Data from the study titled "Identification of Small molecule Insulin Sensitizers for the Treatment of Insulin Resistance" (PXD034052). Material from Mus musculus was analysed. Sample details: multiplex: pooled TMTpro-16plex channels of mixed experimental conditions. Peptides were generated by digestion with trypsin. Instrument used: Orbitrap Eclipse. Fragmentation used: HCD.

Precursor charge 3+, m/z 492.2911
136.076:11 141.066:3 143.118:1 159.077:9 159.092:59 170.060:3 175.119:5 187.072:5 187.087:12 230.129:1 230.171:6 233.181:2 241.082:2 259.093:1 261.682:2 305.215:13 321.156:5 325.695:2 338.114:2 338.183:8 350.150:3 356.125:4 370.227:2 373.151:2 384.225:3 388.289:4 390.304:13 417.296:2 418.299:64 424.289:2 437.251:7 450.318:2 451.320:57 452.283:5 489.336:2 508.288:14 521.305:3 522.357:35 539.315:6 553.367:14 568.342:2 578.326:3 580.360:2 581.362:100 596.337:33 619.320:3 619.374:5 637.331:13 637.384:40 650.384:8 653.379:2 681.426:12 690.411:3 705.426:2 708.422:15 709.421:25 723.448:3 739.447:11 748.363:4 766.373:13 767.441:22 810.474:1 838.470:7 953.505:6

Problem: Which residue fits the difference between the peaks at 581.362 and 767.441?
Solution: A gap of 186.079 fits tryptophan (W), residue mass 186.079.

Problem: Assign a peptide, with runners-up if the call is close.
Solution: [TMTpro]-LYWADAK[TMTpro] [0.99]

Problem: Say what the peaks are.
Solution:
136.076 immonium Y
159.077 internal-AD-CO
159.092 immonium W
187.072 internal-AD
261.682 y2(2+)
305.215 tag ion
350.150 internal-YW
373.151 internal-WAD
390.304 a1
418.299 b1
451.320 y1
522.357 y2
553.367 a2
581.362 b2
619.374 y3-H2O
637.384 y3
690.411 y4-H2O
708.422 y4
739.447 a3
767.441 b3
953.505 b5

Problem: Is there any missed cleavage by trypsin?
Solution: None.

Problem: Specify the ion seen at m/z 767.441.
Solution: It is b3 at m/z 767.441: the first 3 residues (LYW), charge 1+.

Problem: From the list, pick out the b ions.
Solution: b1, b2, b3 and b5.